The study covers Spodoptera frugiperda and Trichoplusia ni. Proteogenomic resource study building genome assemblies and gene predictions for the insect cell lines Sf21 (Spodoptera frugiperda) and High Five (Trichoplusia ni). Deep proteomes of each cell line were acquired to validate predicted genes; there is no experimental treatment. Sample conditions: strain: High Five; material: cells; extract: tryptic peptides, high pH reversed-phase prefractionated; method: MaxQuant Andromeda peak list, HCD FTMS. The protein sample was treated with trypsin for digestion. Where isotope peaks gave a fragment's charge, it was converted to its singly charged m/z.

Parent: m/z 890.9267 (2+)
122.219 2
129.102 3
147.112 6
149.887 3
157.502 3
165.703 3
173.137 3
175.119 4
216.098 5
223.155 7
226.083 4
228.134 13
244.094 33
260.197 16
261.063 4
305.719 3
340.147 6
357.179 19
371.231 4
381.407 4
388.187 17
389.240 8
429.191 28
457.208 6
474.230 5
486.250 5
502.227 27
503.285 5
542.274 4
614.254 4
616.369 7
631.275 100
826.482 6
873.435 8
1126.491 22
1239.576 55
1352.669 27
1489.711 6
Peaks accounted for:
175.119: y1 +R
1126.491: y9
1239.576: y10 +I
1352.669: y11 +I
1489.711: y12 +H
429.191: b3 +YQH
542.274: b4 +I
Best candidate: YQHIITNSFVEC[+57.0215]NR
Chance of being right: 90%
Intensity explained: 30%; Bond coverage: 5 of 13; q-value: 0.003; Precursor neutral mass: 1779.839 Da; Residues whose order the peaks leave open: Y1-Q2, T6-N13